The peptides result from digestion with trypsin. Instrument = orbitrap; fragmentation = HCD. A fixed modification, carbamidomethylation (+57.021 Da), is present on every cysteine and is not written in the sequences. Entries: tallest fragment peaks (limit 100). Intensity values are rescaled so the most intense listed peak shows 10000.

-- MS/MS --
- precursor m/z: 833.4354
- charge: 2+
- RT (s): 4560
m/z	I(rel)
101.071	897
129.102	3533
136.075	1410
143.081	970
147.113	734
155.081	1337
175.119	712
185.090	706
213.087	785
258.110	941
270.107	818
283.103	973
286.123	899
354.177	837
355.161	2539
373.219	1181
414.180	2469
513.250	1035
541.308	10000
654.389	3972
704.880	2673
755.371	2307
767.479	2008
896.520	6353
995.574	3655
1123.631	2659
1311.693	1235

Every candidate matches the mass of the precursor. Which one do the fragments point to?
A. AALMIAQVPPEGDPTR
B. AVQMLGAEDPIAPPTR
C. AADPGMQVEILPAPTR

(C)
b and y ion matches: 3 for A, 4 for B and 13 for C.

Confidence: 99%
Fragment matches: 101.071 is Q immonium, 143.081 is b2, 155.081 is internal PG, 175.119 is y1, 185.090 is internal DP-CO, 213.087 is internal DP, 258.110 is b3, 270.107 is internal DPG, 286.123 is internal PGM, 355.161 is b4, 373.219 is y3, 414.180 is internal PGMQ, 513.250 is internal PGMQV, 541.308 is y5, 654.389 is y6, 704.880 is y13²⁺, 767.479 is y7, 896.520 is y8, 995.574 is y9, 1123.631 is y10, 1311.693 is y12